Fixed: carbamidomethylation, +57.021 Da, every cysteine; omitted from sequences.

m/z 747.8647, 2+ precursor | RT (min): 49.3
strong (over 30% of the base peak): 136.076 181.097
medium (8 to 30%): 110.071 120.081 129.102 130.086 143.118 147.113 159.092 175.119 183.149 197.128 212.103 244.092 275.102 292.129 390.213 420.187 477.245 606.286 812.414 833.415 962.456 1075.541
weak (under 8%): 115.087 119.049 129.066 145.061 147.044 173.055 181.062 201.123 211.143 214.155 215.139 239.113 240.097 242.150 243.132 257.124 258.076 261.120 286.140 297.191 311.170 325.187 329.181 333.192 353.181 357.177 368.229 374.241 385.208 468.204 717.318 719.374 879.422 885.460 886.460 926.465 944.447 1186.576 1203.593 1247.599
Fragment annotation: y(1) +K at 147.113, y(2) +W at 333.192, y(3) +G at 390.213, y(4) +S at 477.245, y(5) +E at 606.286, y(6) +L at 719.374, y(7) +N at 833.415, y(8) +E at 962.456, y(9) +L at 1075.541, y(10) +Q at 1203.593, b(2) +YQ at 292.129, b(3) +Q at 420.187, y(1)-H2O at 129.102, y(1)-NH3 at 130.086, y(8)-H2O at 944.447, y(10)-NH3 at 1186.576, b(2)-NH3 at 275.102, int SG at 145.061, int QL-CO at 214.155, int LE-CO at 215.139, int QL at 242.150, int LE at 243.132, int EN at 244.092, int QQ at 257.124, int LEN at 357.177, Imm-Y at 136.076, Imm-W at 159.092
Leading candidate: YQQLENLESGWK 99%
Intensity explained: 56%
Bond coverage: 10 of 11
Protein: Macrodomain Ter protein (matP, P0A8N1)
Protein positions: 3-14
Species: Escherichia coli
Observed mass: 1493.715 Da
Stretches of unproven order: Y1-Q2

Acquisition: Taxon: Escherichia coli. Digestion was done with trypsin. Spectra from Q Exactive, fragmentation method HCD.